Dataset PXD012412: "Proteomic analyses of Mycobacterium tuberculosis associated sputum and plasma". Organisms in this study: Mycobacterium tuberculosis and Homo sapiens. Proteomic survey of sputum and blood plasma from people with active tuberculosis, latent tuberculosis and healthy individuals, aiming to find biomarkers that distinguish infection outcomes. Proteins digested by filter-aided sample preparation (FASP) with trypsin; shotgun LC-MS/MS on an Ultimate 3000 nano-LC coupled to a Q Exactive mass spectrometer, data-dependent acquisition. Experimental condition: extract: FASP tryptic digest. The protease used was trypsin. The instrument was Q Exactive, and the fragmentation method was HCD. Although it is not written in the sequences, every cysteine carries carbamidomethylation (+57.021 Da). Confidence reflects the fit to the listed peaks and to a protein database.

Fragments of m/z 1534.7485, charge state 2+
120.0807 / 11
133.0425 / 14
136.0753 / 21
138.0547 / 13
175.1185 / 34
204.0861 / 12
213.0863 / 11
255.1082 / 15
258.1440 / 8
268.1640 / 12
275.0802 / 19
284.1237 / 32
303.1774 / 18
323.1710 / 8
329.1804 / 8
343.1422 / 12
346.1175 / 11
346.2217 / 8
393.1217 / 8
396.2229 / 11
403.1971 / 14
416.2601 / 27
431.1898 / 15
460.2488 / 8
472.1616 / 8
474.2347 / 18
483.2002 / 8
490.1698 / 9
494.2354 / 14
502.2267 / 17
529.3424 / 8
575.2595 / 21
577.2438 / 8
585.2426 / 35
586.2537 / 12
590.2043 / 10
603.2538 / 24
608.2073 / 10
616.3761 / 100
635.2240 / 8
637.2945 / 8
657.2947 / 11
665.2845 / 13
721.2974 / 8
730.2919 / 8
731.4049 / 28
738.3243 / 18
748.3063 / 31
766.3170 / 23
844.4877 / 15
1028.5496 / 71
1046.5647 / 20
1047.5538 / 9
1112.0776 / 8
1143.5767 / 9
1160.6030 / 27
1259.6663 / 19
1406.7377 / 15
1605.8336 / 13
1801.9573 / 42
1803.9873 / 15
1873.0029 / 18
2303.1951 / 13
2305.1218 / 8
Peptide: GGCASGLYPDAFAPVAQFVNW(ox)IDSIIQR
Reliability: strong
Modified residues: oxidation on W21; Elemental formula: C139H206N36O41S; Calculated monoisotopic mass: 3067.4862 Da; Precursor error: -1.2 ppm; Share of listed intensity explained: 75%; Protein: Neutrophil elastase (ELANE, P08246); Position in protein: 221-248; Protein's organism: Homo sapiens; Precursor neutral mass: 3067.482 Da
Ion assignments: y5 = 616.3761, y8-H2O = 1028.5496, y15 = 1801.9573, b7-H2O = 585.2426, y1 = 175.1185, int PDA = 284.1237, b8-H2O = 748.3063, y6 = 731.4049, y3 = 416.2601, y9 = 1160.6030, b7 = 603.2538, b8 = 766.3170, a7 = 575.2595, immonium Y = 136.0753, y8 = 1046.5647, b3 = 275.0802, y10 = 1259.6663, y2 = 303.1774, y16 = 1873.0029, a8 = 738.3243, int PDAFA = 502.2267, int W(ox)ID = 431.1898, y7 = 844.4877, y11 = 1406.7377, immonium C(cam) = 133.0425, y20 = 2303.1951, y13 = 1605.8336, int APV = 268.1640, int PVAQ = 396.2229, int PD = 213.0863, b4 = 346.1175, immonium F = 120.0807, y9-NH3 = 1143.5767, b6 = 490.1698, y4 = 529.3424, int SGL = 258.1440, b6-H2O = 472.1616, int ASGL = 329.1804